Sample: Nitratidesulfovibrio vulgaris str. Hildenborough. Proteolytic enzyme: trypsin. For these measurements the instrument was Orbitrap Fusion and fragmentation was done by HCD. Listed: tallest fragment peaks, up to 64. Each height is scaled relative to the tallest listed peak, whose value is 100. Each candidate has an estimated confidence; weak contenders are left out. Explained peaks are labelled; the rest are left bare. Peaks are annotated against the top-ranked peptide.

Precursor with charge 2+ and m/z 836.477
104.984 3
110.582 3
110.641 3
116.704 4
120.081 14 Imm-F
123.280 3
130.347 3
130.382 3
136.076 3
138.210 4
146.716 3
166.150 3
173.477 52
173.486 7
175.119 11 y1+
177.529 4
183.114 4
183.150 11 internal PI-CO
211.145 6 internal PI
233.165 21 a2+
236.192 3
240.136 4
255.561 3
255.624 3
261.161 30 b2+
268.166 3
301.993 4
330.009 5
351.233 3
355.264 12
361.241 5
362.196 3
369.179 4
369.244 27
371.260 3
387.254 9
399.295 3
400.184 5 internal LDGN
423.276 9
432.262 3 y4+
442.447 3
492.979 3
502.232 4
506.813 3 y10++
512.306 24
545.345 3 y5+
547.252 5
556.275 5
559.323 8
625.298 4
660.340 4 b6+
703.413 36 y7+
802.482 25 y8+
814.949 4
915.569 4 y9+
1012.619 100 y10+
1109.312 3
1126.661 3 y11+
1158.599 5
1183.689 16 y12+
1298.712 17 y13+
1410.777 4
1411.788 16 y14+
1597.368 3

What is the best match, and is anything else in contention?
IFLDGNPIVGTLTGVR [almost certain, 99%]

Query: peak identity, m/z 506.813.
The ion y10++ gives the peak at m/z 506.813; it corresponds to the last 10 residues (PIVGTLTGVR), charge 2+.

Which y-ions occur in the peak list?
y1, y4, y5, y7, y8, y9, y10, y11, y12, y13 and y14.